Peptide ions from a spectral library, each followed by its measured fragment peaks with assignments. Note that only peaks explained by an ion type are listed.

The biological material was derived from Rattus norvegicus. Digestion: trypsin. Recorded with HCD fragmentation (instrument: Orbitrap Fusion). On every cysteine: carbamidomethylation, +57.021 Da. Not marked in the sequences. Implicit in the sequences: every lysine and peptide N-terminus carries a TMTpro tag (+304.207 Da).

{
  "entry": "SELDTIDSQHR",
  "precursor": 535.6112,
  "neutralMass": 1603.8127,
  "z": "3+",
  "ions": {"158.09": [8, "y1-NH3+"], "175.12": [50, "y1+"], "187.14": [20, "internal TI-CO"], "189.09": [3, "internal DT-CO"], "197.13": [4, "internal TI-H2O"], "199.07": [8, "internal DT-H2O"], "201.12": [3, "internal LD-CO"], "215.14": [4, "internal TI"], "217.08": [5, "internal DT"], "229.12": [5, "internal LD"], "294.17": [3, "y2-H2O+"], "295.15": [9, "y2-NH3+"], "305.21": [9, "whole tag"], "312.18": [14, "y2+"], "392.25": [23, "b1+"], "423.21": [4, "y3-NH3+"], "440.24": [5, "y3+"], "468.18": [7, "internal DSQH"], "493.29": [15, "a2+"], "503.28": [10, "b2-H2O+"], "510.24": [7, "y4-NH3+"], "521.29": [100, "b2+"], "527.27": [69, "y4+"], "606.38": [8, "a3+"], "624.28": [7, "y5-H2O+"], "625.27": [9, "y5-NH3+"], "634.37": [28, "b3+"], "642.30": [66, "y5+"], "731.39": [3, "b4-H2O+"], "749.40": [58, "b4+"], "755.38": [17, "y6+"], "832.44": [15, "b5-H2O+"], "850.45": [18, "b5+"], "856.43": [8, "y7+"]}
}
Est. probability: 99%

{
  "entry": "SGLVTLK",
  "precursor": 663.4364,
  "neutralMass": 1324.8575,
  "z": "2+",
  "ions": {"305.21": [37, "whole tag"], "364.25": [12, "a1+"], "392.25": [33, "b1+"], "431.26": [5, "b2-H2O+"], "449.27": [39, "b2+"], "451.32": [100, "y1+"], "534.36": [42, "a3+"], "562.35": [82, "b3+"], "564.40": [30, "y2+"], "633.43": [13, "a4+"], "661.42": [70, "b4+"], "665.45": [57, "y3+"], "744.46": [27, "b5-H2O+"], "762.47": [33, "b5+"], "764.52": [14, "y4+"], "857.54": [11, "b6-H2O+"], "875.55": [14, "b6+"], "934.62": [7, "y6+"]}
}
Est. probability: 99%

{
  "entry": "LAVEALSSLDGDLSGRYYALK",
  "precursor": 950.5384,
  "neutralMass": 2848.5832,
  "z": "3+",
  "ions": {"143.12": [5, "internal AV-CO"], "171.11": [5, "internal AV"], "201.12": [5, "internal LS"], "300.16": [8, "internal AVE"], "305.21": [44, "whole tag"], "371.19": [5, "internal AVEA"], "390.30": [50, "a1+"], "418.30": [100, "b1+"], "451.32": [43, "y1+"], "461.34": [6, "a2+"], "489.34": [88, "b2+"], "560.41": [10, "a3+"], "564.40": [16, "y2+"], "588.40": [42, "b3+"], "635.44": [16, "y3+"], "687.91": [23, "y9++"], "688.41": [23, "y9++ 13C"], "689.45": [5, "a4+"], "717.45": [52, "b4+"], "773.93": [23, "y11++"], "788.48": [46, "b5+"], "798.50": [9, "y4+"], "901.57": [21, "b6+"], "961.57": [6, "y5+"], "988.60": [7, "b7+"], "1057.62": [5, "b8-H2O+"], "1261.72": [4, "y8+"], "1303.74": [8, "b10+"], "1374.80": [15, "y9+"], "1546.85": [21, "y11+"], "1661.88": [6, "y12+"], "1949.03": [7, "y15+"], "1950.03": [10, "y15+ 13C"]}
}
Est. probability: 99%